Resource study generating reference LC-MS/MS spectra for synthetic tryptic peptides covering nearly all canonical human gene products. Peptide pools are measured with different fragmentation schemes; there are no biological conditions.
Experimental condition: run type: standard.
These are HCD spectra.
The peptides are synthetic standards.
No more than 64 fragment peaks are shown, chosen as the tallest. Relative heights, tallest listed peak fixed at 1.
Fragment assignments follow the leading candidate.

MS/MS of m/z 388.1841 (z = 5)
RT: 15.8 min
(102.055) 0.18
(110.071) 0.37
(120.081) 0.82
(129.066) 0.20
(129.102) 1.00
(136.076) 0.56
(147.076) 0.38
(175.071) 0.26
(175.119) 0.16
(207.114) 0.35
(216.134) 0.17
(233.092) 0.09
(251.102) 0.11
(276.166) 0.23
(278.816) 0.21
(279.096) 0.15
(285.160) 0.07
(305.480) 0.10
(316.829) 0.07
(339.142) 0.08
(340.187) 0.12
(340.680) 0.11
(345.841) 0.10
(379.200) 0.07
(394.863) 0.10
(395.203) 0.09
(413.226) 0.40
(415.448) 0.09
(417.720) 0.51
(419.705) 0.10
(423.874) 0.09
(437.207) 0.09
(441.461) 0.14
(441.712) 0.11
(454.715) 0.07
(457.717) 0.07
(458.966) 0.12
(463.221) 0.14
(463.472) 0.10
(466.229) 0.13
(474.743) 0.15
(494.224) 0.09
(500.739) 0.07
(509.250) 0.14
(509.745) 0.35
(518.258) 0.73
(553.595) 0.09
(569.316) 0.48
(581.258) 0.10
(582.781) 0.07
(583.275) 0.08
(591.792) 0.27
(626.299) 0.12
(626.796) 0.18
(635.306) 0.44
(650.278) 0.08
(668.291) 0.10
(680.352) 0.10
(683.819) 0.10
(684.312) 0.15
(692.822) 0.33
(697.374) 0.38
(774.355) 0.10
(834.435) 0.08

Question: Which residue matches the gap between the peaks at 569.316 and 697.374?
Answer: The gap comes to 128.058. The residue that fits is glutamine (Q), residue mass 128.059.

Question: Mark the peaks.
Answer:
ion	m/z
y1	175.119
y2	276.166
y3	413.226
y3^2	207.114
y5	569.316
y5^2	285.160
y6	697.374
y7	834.435
y7^2	417.720
y7^3	278.816
y8^2	474.743
y8^3	316.829
y9^2	518.258
y9^3	345.841
y10^2	591.792
y10^3	394.863
y11^2	635.306
y11^3	423.874
y12^2	692.822
y13^2	774.355
b2	175.071
b6	668.291
y6-NH3	680.352
y6-H2O^2	340.187
y6-NH3^2	340.680
y8-NH3^2	466.229
y9-H2O^2	509.250
y9-NH3^2	509.745
y10-H2O^2	582.781
y10-NH3^2	583.275
y11-H2O^2	626.299
y11-NH3^2	626.796
y12-H2O^2	683.819
y12-NH3^2	684.312
b6-H2O	650.278
a2	147.076
int(SK)	216.134
int(YD-CO)	251.102
int(YD)	279.096
int(SNH)	339.142
int(SKY)	379.200
int(GVHT)	395.203
int(SKYD)	494.224
Imm-H	110.071
Imm-F	120.081
Imm-Y	136.076

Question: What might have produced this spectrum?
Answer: SSSKYDSFSNHQGVHTR
Confidence: near certain, 99%
Runners-up: none close